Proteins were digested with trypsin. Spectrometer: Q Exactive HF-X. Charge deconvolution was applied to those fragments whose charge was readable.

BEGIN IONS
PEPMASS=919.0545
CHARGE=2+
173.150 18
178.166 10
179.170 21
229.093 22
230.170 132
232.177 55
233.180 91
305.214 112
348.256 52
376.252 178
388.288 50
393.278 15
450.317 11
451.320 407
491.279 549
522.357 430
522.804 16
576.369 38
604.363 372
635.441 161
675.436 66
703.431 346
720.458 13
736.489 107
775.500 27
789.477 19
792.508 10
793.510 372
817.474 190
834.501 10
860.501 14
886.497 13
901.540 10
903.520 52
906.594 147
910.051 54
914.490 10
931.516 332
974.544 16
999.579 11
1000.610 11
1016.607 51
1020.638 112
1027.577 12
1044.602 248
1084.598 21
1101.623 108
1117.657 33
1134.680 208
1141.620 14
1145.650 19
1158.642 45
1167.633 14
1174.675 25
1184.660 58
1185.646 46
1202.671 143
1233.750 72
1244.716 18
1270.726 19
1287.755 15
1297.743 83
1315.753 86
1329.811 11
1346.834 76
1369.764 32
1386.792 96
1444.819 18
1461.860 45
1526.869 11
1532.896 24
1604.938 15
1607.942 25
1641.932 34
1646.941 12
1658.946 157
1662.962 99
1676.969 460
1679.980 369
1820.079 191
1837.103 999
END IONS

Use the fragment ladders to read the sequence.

The precursor appears at m/z 919.0545 with charge 2+; its neutral mass is 1836.094 Da.

Start at 19.018 (water plus a proton) and follow the y series from the C-terminus:
y1 451.320: +432.302 = K(+304.21)
y2 522.357: +71.037 = A
y3 635.441: +113.084 = L/I
y4 736.489: +101.048 = T
y5 793.510: +57.021 = G
y6 906.594: +113.084 = L/I
y7 1020.638: +114.044 = N
y8 1134.680: +114.042 = N
y9 1233.750: +99.070 = V
y10 1346.834: +113.084 = L/I
y11 1461.860: +115.026 = D
From the last y ion to the intact peptide (MH+): 375.24 = A with the terminal +304.21

b-ion series, N-terminus onward, starting at 1.007 (a proton):
b1 376.252: +375.245 = A with the terminal +304.21
b2 491.279: +115.027 = D
b3 604.363: +113.084 = L/I
b4 703.431: +99.068 = V
b5 817.474: +114.043 = N
b6 931.516: +114.042 = N
b7 1044.602: +113.086 = L/I
b8 1101.623: +57.021 = G
b9 1202.671: +101.048 = T
b10 1315.753: +113.082 = L/I
b11 1386.792: +71.039 = A
From the end of the b ladder to the whole peptide (MH+, less water): 432.30 = K(+304.21)

The peptide comes out as (tmtpro)-ADLVNNLGTIAK(tmtpro), calculated mass 1836.097 Da. Note that the steps do not separate L from I.

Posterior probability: 0.99
Ions assigned: 229.093 [int NN] | 305.214 [intact tag] | 348.256 [a1] | 376.252 [b1] | 451.320 [y1] | 491.279 [b2] | 522.357 [y2] | 576.369 [a3] | 604.363 [b3] | 635.441 [y3] | 675.436 [a4] | 703.431 [b4] | 736.489 [y4] | 775.500 [y5-H2O] | 789.477 [a5] | 793.510 [y5] | 817.474 [b5] | 903.520 [a6] | 906.594 [y6] | 910.051 [p-H2O++] | 914.490 [b6-NH3] | 931.516 [b6] | 1016.607 [a7] | 1020.638 [y7] | 1027.577 [b7-NH3] | 1044.602 [b7] | 1084.598 [b8-NH3] | 1101.623 [b8] | 1117.657 [y8-NH3] | 1134.680 [y8] | 1174.675 [a9] | 1184.660 [b9-H2O] | 1185.646 [b9-NH3] | 1202.671 [b9] | 1233.750 [y9] | 1287.755 [a10] | 1297.743 [b10-H2O] | 1315.753 [b10] | 1329.811 [y10-NH3] | 1346.834 [y10] | 1369.764 [b11-NH3] | 1386.792 [b11] | 1461.860 [y11] | 1837.103 [p]